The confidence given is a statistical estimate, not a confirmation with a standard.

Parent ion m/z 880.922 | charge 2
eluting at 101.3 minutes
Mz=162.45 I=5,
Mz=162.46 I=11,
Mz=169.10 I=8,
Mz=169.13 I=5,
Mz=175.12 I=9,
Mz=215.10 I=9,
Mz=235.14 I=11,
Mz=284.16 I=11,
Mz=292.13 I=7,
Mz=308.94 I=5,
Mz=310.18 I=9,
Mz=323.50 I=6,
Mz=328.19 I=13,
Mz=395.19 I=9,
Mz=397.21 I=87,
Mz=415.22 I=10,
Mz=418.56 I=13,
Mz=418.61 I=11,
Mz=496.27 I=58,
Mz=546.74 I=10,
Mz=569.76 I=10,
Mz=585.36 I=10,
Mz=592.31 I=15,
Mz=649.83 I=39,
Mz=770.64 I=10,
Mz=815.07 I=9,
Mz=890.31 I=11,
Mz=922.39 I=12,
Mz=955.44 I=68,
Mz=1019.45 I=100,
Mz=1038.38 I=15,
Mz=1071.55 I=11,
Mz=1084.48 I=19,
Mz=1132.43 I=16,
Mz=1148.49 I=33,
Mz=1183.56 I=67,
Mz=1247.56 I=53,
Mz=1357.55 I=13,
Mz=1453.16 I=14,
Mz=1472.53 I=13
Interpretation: [Acetyl]-ATLSVVEPQEM[Oxidation]EVDR
Confidence in the match: confident
PTMs: acetylation on the N-terminus and oxidation on M11
Formula: C73H121N19O29S
Matched intensity: 62%
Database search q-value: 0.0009
Protein match: Protein phosphatase 1 regulatory subunit 7 (LOC113115463, A0A6P6R0A6)
Position in protein: 2-16
Precursor neutral mass: 1759.829 Da
Residues the ladder does not order: A1-T2, Q9-D14
Peak identities: y1 175.12, b2 215.10, b3-H2O 310.18, b3 328.19, b4-H2O 397.21, b4 415.22, b5-H2O 496.27, y7 922.39, y8-CH4SO 955.44, y8 1019.45, y9 1148.49, y10-CH4SO 1183.56, y10 1247.56

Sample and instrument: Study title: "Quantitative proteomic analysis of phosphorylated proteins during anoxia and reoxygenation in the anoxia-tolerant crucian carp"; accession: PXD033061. Species: Carassius carassius. Sample details: material: brain; extract: phosphopeptides (TiO2 enrichment). The enzyme used for digestion was trypsin. Note that the instrument was Q Exactive.